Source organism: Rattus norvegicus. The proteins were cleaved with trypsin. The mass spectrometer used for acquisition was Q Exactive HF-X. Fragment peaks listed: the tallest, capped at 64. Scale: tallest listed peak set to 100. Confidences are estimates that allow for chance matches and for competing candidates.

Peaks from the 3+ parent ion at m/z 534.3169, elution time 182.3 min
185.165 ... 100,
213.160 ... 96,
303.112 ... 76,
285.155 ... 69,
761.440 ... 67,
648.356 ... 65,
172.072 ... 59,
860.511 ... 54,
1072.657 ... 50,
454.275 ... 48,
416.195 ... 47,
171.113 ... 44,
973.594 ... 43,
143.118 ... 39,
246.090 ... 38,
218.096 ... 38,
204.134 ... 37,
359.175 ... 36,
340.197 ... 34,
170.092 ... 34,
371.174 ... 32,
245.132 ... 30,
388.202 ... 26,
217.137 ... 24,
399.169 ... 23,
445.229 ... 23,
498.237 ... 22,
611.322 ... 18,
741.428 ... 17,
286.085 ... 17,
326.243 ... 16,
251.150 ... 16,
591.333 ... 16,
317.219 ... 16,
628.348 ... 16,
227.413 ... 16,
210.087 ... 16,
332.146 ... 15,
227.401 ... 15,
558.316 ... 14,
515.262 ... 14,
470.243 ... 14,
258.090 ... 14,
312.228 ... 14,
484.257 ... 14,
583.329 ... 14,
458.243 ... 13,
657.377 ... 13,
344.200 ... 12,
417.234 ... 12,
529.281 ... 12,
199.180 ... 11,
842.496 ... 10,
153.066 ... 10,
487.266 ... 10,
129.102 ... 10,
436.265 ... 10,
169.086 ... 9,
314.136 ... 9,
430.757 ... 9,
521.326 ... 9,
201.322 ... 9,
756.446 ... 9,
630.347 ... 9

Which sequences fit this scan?
LGNMIVIVLGHHLGK [very high]

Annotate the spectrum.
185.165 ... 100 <unknown>,
213.160 ... 96 <unknown>,
303.112 ... 76 <int GNM>,
285.155 ... 69 <b3>,
761.440 ... 67 <y7>,
648.356 ... 65 <y6>,
172.072 ... 59 <unknown>,
860.511 ... 54 <y8>,
1072.657 ... 50 <y10>,
454.275 ... 48 <y4>,
416.195 ... 47 <b4>,
171.113 ... 44 <b2>,
973.594 ... 43 <y9>,
143.118 ... 39 <a2>,
246.090 ... 38 <unknown>,
218.096 ... 38 <unknown>,
204.134 ... 37 <y2>,
359.175 ... 36 <int NMI>,
340.197 ... 34 <unknown>,
170.092 ... 34 <unknown>,
371.174 ... 32 <unknown>,
245.132 ... 30 <unknown>,
388.202 ... 26 <a4>,
217.137 ... 24 <unknown>,
399.169 ... 23 <b4-NH3>,
445.229 ... 23 <int LGHH>,
498.237 ... 22 <unknown>,
611.322 ... 18 <b6-NH3>,
741.428 ... 17 <b7>,
286.085 ... 17 <unknown>,
326.243 ... 16 <int IVI>,
251.150 ... 16 <unknown>,
591.333 ... 16 <y5>,
317.219 ... 16 <y3>,
628.348 ... 16 <b6>,
227.413 ... 16 <unknown>,
210.087 ... 16 <unknown>,
332.146 ... 15 <int GHH>,
227.401 ... 15 <unknown>,
558.316 ... 14 <unknown>,
515.262 ... 14 <unknown>,
470.243 ... 14 <unknown>,
258.090 ... 14 <unknown>,
312.228 ... 14 <int VIV>,
484.257 ... 14 <unknown>,
583.329 ... 14 <unknown>,
458.243 ... 13 <int NMIV>,
657.377 ... 13 <unknown>,
344.200 ... 12 <int MIV>,
417.234 ... 12 <unknown>,
529.281 ... 12 <b5>,
199.180 ... 11 <unknown>,
842.496 ... 10 <unknown>,
153.066 ... 10 <unknown>,
487.266 ... 10 <unknown>,
129.102 ... 10 <y1-H2O>,
436.265 ... 10 <y4-H2O>,
169.086 ... 9 <unknown>,
314.136 ... 9 <unknown>,
430.757 ... 9 <y8²⁺>,
521.326 ... 9 <unknown>,
201.322 ... 9 <unknown>,
756.446 ... 9 <unknown>,
630.347 ... 9 <unknown>